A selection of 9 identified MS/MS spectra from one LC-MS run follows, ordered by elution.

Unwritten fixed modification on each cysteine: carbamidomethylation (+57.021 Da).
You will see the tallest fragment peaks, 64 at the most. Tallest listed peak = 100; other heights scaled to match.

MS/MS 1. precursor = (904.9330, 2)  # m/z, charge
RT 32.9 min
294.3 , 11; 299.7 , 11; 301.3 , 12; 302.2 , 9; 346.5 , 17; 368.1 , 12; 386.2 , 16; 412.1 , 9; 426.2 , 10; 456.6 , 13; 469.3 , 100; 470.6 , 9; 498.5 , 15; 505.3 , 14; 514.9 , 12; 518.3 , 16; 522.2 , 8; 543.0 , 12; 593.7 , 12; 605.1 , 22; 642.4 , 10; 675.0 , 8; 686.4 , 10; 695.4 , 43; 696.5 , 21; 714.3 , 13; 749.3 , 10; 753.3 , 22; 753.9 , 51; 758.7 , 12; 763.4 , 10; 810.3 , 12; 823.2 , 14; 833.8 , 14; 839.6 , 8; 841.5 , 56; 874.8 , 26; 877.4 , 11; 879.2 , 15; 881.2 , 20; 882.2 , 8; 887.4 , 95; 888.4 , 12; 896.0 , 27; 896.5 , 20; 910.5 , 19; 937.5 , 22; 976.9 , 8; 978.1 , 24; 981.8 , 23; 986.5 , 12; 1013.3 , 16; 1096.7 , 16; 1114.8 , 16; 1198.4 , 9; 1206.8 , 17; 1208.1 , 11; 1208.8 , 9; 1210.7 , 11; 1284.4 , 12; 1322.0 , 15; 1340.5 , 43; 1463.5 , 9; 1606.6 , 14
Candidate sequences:
- AAPEETTQASQPEPPAGK 90%
PTMs: none; Chemical formula: C76H121N21O30
Annotated peaks: y5+ (469.3), y7+ (695.4), y7+ isotope (696.5), b8-H2O+ (810.3), parent-H2O++ (896.0), y9+ (910.5), y10+ (981.8), b10+ (986.5), y12+ (1210.7), b13+ (1340.5)

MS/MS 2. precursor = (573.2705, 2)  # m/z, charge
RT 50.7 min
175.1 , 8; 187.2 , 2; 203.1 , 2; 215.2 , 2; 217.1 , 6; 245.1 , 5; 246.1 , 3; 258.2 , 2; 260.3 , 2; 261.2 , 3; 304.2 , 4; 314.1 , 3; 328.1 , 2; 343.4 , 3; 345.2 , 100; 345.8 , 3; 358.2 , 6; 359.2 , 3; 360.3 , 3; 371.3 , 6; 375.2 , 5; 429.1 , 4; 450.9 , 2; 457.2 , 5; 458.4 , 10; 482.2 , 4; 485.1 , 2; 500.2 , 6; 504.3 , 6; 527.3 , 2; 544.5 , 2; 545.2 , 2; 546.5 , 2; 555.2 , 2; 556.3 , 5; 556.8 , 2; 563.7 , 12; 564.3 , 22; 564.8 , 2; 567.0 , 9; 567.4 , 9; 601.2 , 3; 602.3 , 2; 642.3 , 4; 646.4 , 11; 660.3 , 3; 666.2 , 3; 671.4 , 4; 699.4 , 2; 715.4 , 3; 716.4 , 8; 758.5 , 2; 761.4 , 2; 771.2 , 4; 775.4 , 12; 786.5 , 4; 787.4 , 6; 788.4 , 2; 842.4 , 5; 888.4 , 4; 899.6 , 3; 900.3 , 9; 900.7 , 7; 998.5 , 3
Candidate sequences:
- ADALEAAEAER 99%
PTMs: none; Chemical formula: C46H76N14O20
Annotated peaks: y1+ (175.1), b2+ (187.2), b3+ (258.2), y2+ (304.2), y3-NH3+ (358.2), b4+ (371.3), y3+ (375.2), b5-H2O+ (482.2), b5+ (500.2), y4+ (504.3), parent-H2O++ (564.3), b7+ (642.3), y6+ (646.4), y7+ (775.4), b9+ (842.4), y8+ (888.4)

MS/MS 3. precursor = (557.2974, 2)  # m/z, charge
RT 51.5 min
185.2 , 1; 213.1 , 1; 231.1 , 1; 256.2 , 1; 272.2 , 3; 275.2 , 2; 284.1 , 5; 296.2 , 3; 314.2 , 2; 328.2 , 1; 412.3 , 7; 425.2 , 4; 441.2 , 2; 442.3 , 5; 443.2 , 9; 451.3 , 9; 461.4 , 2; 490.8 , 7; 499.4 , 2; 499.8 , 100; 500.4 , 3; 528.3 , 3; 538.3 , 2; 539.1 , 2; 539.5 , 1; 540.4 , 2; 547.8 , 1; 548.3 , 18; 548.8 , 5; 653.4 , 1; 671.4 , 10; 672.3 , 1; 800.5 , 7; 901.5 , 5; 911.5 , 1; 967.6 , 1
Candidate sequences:
- DPTEIPWKK 99%
PTMs: none; Chemical formula: C52H80N12O15
Annotated peaks: a2+ (185.2), b2+ (213.1), y2+ (275.2), b3-H2O+ (296.2), b3+ (314.2), b4-H2O+ (425.2), y7-H2O++ (442.3), b4+ (443.2), y7++ (451.3), y8-H2O++ (490.8), y8++ (499.8), a5+ (528.3), b5-H2O+ (538.3), y4-H2O+ (540.4), parent-H2O++ (548.3), y5+ (671.4), y5+ isotope (672.3), y6+ (800.5), y7+ (901.5)

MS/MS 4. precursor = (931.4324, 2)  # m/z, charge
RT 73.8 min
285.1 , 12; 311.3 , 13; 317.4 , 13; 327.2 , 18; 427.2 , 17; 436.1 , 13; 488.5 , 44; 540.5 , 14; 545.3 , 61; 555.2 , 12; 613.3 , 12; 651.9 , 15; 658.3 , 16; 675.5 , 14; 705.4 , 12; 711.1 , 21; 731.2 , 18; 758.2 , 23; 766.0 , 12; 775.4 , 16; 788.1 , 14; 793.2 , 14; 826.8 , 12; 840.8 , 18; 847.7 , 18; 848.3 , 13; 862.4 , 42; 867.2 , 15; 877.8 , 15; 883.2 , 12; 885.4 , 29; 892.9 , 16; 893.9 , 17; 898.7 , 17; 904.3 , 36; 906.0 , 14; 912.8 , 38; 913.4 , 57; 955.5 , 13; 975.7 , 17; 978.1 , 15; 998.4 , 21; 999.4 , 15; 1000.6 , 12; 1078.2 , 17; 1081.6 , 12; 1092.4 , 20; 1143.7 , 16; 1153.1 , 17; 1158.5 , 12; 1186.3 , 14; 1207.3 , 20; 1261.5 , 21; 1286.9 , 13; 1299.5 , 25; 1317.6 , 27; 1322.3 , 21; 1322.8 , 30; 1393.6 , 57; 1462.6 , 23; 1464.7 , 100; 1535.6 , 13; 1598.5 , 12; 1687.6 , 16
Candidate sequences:
- LAAAAAADDDDGFLGGGGAAR 99%
PTMs: none; Chemical formula: C77H120N24O30
Annotated peaks: y3+ (317.4), b4+ (327.2), y6+ (488.5), b7+ (540.5), y7+ (545.3), y8+ (658.3), y10+ (862.4), b10-H2O+ (867.2), b10+ (885.4), y12+ (1092.4), b13-H2O+ (1186.3), y13+ (1207.3), b14-H2O+ (1299.5), b14+ (1317.6), y14+ (1322.8), y15+ (1393.6), y16+ (1464.7), y17+ (1535.6), b20+ (1687.6)

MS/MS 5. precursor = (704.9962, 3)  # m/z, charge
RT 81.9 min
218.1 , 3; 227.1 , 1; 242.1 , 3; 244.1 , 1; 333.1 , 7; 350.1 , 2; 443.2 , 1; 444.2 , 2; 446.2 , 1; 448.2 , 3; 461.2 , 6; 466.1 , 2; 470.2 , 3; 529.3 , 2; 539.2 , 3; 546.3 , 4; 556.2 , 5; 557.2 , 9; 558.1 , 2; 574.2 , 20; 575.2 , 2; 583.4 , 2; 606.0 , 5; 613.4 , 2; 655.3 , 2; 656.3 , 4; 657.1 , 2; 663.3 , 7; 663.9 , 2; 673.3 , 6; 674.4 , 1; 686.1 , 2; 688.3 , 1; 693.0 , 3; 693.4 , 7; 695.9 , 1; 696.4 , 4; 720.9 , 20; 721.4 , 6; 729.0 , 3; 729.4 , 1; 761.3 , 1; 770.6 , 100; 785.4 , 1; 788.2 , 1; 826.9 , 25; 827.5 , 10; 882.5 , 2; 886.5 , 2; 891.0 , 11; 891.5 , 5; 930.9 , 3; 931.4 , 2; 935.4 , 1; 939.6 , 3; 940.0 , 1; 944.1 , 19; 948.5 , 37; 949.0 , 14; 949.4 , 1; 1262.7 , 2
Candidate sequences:
- GCDQIVDDGGDATLLLHEGK 99%
PTMs: only the fixed ones; Chemical formula: C87H141N25O34S
Annotated peaks: b2+ (218.1), b4-NH3+ (444.2), b4+ (461.2), y4+ (470.2), b5-H2O+ (556.2), b5-NH3+ (557.2), b5-NH3+ isotope (558.1), b5+ (574.2), b5+ isotope (575.2), y5+ (583.4), y12++ (606.0), b6-NH3+ (656.3), b6-NH3+ isotope (657.1), y13++ (663.3), b6+ (673.3), b6+ isotope (674.4), y6+ (696.4), y14++ (720.9), y15++ (770.6), y16++ (826.9), y17++ or b17++ (891.0), y18-H2O++ (939.6), y18++ (948.5)

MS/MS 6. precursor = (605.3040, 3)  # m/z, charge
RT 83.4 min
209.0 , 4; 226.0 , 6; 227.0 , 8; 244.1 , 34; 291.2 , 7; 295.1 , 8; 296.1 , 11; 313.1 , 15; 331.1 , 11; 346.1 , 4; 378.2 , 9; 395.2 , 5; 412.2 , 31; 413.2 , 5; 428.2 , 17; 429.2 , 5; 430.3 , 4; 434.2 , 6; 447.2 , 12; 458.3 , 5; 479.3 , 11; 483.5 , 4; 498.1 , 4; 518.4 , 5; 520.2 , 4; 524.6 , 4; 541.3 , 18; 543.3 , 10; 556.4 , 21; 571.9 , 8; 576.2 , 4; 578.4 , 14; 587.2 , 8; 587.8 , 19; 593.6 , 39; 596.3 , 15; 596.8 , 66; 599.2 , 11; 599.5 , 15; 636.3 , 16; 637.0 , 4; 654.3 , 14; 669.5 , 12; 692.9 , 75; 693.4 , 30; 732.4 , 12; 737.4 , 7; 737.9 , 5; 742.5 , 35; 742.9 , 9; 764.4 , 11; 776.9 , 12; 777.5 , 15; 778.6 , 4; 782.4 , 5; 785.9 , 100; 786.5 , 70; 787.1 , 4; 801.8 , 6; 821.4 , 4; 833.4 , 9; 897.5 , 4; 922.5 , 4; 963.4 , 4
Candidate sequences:
- DQSVLENLHTTFGQPK 99%
PTMs: none; Chemical formula: C79H124N22O27
Annotated peaks: b2-NH3+ or y2-NH3+ (227.0), y2+ or b2+ (244.1), b3-H2O+ (313.1), b3+ (331.1), b4-H2O+ or y4-NH3+ (412.2), y8++ (458.3), b5+ (543.3), y10++ (571.9), y5+ (576.2), parent-H2O+++ (599.5), y11++ (636.3), b6-H2O+ (654.3), y12++ (692.9), y13++ (742.5), b14-H2O++ or y14-H2O++ (776.9), y14++ or b14++ (785.9)

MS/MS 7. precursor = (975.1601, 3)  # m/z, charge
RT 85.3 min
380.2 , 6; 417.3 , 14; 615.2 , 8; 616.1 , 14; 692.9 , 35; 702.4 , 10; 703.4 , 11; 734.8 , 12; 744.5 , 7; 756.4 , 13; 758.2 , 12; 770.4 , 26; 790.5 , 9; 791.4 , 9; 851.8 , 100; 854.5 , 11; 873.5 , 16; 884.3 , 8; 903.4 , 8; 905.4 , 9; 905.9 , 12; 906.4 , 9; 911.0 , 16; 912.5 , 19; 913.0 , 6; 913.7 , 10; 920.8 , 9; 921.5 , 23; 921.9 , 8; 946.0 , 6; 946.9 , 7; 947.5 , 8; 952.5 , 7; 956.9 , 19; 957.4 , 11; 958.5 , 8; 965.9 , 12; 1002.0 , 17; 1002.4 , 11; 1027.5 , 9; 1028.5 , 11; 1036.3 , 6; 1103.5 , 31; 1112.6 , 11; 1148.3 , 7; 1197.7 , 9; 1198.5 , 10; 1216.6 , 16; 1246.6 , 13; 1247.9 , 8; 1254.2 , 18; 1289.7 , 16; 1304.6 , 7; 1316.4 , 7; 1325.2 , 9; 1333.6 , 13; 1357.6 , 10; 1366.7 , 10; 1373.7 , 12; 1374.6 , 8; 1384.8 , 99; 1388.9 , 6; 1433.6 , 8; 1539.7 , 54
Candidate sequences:
- IFLHHSSVPYTEGAPALTEEDVLAAQK 99%
PTMs: none; Chemical formula: C132H203N33O42
Annotated peaks: y4+ (417.3), y13++ (692.9), b13++ (734.8), y7+ (744.5), b14++ (770.4), b16++ (854.5), y8+ (873.5), b17++ (911.0), b8+ (921.5), b18-H2O++ (952.5), y19++ (1002.0), y10+ (1103.5), b21++ (1148.3), b22++ (1197.7), y11+ (1216.6), b23++ (1254.2), b24++ (1289.7), b25++ (1325.2), y13-H2O+ (1366.7), y13+ (1384.8), b14+ (1539.7)

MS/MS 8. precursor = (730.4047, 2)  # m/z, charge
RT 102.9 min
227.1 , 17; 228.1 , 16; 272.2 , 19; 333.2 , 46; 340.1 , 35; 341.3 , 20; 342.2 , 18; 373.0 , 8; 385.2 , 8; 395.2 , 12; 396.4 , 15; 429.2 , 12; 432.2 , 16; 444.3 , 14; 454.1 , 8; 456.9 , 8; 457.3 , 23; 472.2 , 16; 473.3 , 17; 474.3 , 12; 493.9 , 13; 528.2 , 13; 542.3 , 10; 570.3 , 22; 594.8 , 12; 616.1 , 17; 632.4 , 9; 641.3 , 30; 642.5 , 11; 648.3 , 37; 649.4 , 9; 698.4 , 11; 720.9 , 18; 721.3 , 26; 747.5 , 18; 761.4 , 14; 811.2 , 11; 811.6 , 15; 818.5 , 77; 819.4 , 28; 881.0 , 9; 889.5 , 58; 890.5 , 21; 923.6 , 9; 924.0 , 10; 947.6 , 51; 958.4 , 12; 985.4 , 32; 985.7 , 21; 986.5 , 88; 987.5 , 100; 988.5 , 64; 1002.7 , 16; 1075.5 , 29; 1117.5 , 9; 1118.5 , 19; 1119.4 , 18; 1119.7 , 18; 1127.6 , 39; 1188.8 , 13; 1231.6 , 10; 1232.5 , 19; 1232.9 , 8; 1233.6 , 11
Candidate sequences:
- TAVLQSLDSLVSAR 99%
PTMs: none; Chemical formula: C62H110N18O22
Annotated peaks: b3+ (272.2), y3+ (333.2), b4+ (385.2), y4+ (432.2), y6+ (632.4), parent-H2O++ (721.3), y7+ (747.5), y9+ (947.6), y10+ (1075.5), b11+ (1127.6), y11+ (1188.8)

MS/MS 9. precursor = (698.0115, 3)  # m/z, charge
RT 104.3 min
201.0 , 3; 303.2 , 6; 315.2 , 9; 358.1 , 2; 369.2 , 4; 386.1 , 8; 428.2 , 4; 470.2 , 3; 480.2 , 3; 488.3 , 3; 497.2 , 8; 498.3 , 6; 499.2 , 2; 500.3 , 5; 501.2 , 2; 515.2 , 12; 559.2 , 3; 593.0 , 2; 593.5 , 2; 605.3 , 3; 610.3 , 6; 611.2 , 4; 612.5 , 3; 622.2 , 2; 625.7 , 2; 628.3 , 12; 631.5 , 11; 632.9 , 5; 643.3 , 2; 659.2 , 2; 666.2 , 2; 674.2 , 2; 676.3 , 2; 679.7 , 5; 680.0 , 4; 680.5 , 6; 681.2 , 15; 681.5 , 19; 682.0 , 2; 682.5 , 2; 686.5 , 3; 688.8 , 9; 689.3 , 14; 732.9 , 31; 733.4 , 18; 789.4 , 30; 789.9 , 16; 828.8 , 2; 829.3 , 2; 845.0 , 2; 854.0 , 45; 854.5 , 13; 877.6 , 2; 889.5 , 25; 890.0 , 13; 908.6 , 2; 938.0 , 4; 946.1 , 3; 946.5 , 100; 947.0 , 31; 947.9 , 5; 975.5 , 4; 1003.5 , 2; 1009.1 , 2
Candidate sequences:
- SLNAEIAEFAAATEAAGGDKR 99%
PTMs: none; Chemical formula: C88H142N26O33
Annotated peaks: y2+ (303.2), b3+ (315.2), b4-NH3+ (369.2), b4+ (386.1), b6-H2O+ (610.3), b6+ (628.3), y19+++ (631.5), y13++ (632.9), y14-NH3++ or y14-H2O++ (688.8), y15++ (732.9), y16++ (789.4), y17++ (854.0), y18++ (889.5), y19++ (946.5)

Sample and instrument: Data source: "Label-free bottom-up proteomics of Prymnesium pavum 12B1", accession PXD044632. The biological source of the sample is Prymnesium parvum. Sample details: strain: 12B1; material: lyophilized cell pellet; extract: tryptic peptides (urea/SDS lysate). Proteolysis was carried out with trypsin. Spectra were acquired by CID fragmentation; the instrument was Orbitrap Fusion. MS2 resolution: low (0.5 m/z tolerance).